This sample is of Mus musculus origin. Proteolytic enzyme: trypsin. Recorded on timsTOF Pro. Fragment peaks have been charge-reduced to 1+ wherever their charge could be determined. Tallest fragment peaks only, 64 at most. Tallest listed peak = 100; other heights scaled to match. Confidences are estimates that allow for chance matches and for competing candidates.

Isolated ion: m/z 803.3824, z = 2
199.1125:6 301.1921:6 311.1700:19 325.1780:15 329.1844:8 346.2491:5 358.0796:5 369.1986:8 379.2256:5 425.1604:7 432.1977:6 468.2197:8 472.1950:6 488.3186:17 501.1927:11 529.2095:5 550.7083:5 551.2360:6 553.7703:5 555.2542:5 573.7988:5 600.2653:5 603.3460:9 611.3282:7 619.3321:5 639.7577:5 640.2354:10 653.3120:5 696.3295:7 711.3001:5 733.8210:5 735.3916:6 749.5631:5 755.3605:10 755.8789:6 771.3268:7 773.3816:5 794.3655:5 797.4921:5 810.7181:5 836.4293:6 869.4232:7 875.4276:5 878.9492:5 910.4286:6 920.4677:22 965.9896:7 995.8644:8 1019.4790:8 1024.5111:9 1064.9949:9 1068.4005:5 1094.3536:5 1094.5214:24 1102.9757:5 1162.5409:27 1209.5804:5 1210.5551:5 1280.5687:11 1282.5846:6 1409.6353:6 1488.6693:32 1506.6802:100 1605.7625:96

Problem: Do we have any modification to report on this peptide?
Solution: Yes (deamidation on N5).

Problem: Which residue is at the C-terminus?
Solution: Arginine, R.

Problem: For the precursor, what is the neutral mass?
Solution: Computed: 1604.750 Da. Method: (m/z − 1.00728) × 2.

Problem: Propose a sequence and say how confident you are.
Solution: VPEAN[Deamidated]SSWMDTVIR (confidence 95%)

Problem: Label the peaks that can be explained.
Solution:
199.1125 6 unassigned
301.1921 6 unassigned
311.1700 19 unassigned
325.1780 15 unassigned
329.1844 8 unassigned
346.2491 5 unassigned
358.0796 5 unassigned
369.1986 8 unassigned
379.2256 5 unassigned
425.1604 7 unassigned
432.1977 6 unassigned
468.2197 8 unassigned
472.1950 6 unassigned
488.3186 17 y4
501.1927 11 unassigned
529.2095 5 unassigned
550.7083 5 unassigned
551.2360 6 unassigned
553.7703 5 unassigned
555.2542 5 unassigned
573.7988 5 unassigned
600.2653 5 unassigned
603.3460 9 y5
611.3282 7 unassigned
619.3321 5 unassigned
639.7577 5 unassigned
640.2354 10 unassigned
653.3120 5 unassigned
696.3295 7 y12-H2O 2+
711.3001 5 unassigned
733.8210 5 unassigned
735.3916 6 unassigned
749.5631 5 unassigned
755.3605 10 unassigned
755.8789 6 unassigned
771.3268 7 unassigned
773.3816 5 unassigned
794.3655 5 parent-H2O 2+
797.4921 5 unassigned
810.7181 5 unassigned
836.4293 6 unassigned
869.4232 7 unassigned
875.4276 5 unassigned
878.9492 5 unassigned
910.4286 6 unassigned
920.4677 22 y7
965.9896 7 unassigned
995.8644 8 unassigned
1019.4790 8 unassigned
1024.5111 9 unassigned
1064.9949 9 unassigned
1068.4005 5 unassigned
1094.3536 5 unassigned
1094.5214 24 y9
1102.9757 5 unassigned
1162.5409 27 unassigned
1209.5804 5 y10
1210.5551 5 unassigned
1280.5687 11 y11
1282.5846 6 unassigned
1409.6353 6 y12
1488.6693 32 y13-H2O
1506.6802 100 y13
1605.7625 96 parent

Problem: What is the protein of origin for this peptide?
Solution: Dihydrolipoyllysine-residue acetyltransferase component of pyruvate dehydrogenase complex, mitochondrial (Dlat, Q8BMF4), residues 486 to 499.

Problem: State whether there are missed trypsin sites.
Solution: No missed sites.

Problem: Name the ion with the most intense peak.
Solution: That peak, m/z 1506.6802, is y13: the last 13 residues (PEANSSWMDTVIR), charge 1+.

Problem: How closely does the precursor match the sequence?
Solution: The mass error is -0.1 ppm, as the calculated m/z is 803.3825.